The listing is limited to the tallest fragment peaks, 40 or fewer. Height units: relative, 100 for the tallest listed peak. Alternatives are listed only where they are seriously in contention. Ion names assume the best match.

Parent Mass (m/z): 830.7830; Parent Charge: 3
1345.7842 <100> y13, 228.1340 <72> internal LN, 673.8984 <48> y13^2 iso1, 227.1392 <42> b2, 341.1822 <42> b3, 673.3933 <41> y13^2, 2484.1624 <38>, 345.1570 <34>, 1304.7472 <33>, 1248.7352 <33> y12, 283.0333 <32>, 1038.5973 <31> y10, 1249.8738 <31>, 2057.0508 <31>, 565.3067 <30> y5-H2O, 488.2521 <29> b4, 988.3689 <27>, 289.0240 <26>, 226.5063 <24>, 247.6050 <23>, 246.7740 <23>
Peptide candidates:
#1 (ac)-ALNFTINTNNPPLGALLTAEHVK (strong)
Molecular formula: C112H180N30O34
Mass error: -0.3 ppm
Bond coverage: 6 of 22
Measured neutral mass: 2489.327 Da
Residues whose order the peaks leave open: A1-L2, T5-N10, P12-L13, G14-K23

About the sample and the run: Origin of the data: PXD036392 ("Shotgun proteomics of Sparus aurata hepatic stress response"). The sample analysed here came from Sparus aurata. Experimental condition: material: liver; trial: hypoxia; time: 48 h. Digested with trypsin. The instrument was Q Exactive.